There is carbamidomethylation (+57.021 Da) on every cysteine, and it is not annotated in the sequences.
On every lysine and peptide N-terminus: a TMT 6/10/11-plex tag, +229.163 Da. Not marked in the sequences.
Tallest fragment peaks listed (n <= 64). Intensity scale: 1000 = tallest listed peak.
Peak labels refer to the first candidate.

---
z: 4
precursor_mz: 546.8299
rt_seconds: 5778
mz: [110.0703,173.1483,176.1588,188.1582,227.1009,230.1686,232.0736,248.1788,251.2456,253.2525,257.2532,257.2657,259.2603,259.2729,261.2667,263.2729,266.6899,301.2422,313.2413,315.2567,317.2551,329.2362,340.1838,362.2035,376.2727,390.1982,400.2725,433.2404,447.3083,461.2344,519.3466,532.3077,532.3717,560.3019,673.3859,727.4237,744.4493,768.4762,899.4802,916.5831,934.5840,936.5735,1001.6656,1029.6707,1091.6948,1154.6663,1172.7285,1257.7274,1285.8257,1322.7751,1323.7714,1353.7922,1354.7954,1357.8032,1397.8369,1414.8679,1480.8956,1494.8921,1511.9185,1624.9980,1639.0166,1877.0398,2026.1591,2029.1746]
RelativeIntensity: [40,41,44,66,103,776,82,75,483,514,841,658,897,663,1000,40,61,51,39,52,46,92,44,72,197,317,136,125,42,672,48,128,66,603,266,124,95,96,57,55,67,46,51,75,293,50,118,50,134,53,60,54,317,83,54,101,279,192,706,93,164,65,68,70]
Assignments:
| m/z | ion |
|---|---|
| 376.2727 | y1 |
| 532.3717 | y2 |
| 266.6899 | y2^2+ |
| 744.4493 | y4 |
| 1285.8257 | y7 |
| 1414.8679 | y8 |
| 1511.9185 | y9 |
| 1624.9980 | y10 |
| 390.1982 | b1 |
| 461.2344 | b2 |
| 560.3019 | b3 |
| 673.3859 | b4 |
| 899.4802 | b6 |
| 727.4237 | y4-17 |
| 1397.8369 | y8-17 |
| 1494.8921 | y9-17 |
| 362.2035 | a1 |
| 433.2404 | a2 |
| 532.3077 | a3 |
| 340.1838 | int. LPE |
| 768.4762 | int. PEIAK |
| 230.1686 | tag ion |
Leading candidate: CAVLPEIAKPDRK (0.99)
Elemental formula: C89[13C]12H173N22[15N]3O25S
Monoisotopic mass: 2183.3069 Da
Mass error: -7.5 ppm
Explained intensity: 38%
Species: Mytilus galloprovincialis
Precursor neutral mass: 2183.290 Da
Termini: one end was not made by the enzyme

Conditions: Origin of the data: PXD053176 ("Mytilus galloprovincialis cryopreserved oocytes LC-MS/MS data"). The biological material was derived from Mytilus galloprovincialis. Sample details: material: oocytes; multiplexed conditions: seawater control, DMSO 1.5 M, ethylene glycol 1.5 M, each cryoprotectant with flash freezing or monitored slow freezing; fraction: 7. The digest was prepared with trypsin. Spectrometer: LTQ Orbitrap Elite.